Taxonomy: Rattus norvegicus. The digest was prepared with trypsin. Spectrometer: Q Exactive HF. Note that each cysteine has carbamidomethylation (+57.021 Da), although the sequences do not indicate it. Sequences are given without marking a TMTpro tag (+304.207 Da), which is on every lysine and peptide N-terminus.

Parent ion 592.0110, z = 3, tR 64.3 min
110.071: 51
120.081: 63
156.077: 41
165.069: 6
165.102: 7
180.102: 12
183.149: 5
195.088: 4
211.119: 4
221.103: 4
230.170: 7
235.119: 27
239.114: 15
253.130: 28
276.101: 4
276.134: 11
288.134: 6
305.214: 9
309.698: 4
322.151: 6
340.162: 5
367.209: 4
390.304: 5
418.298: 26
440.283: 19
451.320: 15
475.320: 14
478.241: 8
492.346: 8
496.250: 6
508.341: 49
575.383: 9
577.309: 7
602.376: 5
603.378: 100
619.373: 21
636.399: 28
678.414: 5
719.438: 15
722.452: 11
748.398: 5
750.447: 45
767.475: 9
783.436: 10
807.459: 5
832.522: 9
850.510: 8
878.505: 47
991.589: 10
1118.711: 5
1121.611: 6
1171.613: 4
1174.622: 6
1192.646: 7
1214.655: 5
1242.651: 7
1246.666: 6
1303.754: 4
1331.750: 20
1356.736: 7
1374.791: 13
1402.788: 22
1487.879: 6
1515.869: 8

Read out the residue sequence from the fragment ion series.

The precursor ion at m/z 592.0110 carries charge 3+, so its neutral mass is 1773.011 Da.

y series (read from the C-terminus; start 19.018, water plus a proton):
y1 451.320: +432.302 = K(+304.21)
y2 508.341: +57.021 = G
y3 636.399: +128.058 = Q
y4 783.436: +147.037 = M(+15.99)
y? 1356.736: +573.300 = an unassigned stretch
Subtract the last y ion from the whole peptide (MH+): 417.28 = L/I with the terminal +304.21

The b series is read from the N-terminus and starts from a proton (1.007):
b1 418.298: +417.291 = L/I with the terminal +304.21
b2 475.320: +57.022 = G
b3 603.378: +128.058 = Q
b4 750.447: +147.069 = F
b5 878.505: +128.058 = Q
b6 991.589: +113.084 = L/I

Calculated mass 1773.010 Da; matched peptide IGQFQLM[+15.9949]QGK. Telling L from I takes more than these masses.

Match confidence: very strong
Annotated peaks: 451.320 is y1 | 508.341 is y2 | 636.399 is y3 | 783.436 is y4 | 1356.736 is y9 | 418.298 is b1 | 475.320 is b2 | 603.378 is b3 | 750.447 is b4 | 878.505 is b5 | 991.589 is b6 | 619.373 is y3-NH3 | 719.438 is y4-CH4SO | 832.522 is y5-CH4SO | 390.304 is a1 | 575.383 is a3 | 722.452 is a4 | 850.510 is a5 | 276.101 is int M[+15.9949]Q | 276.134 is int QF | 120.081 is imm. F | 305.214 is tag ion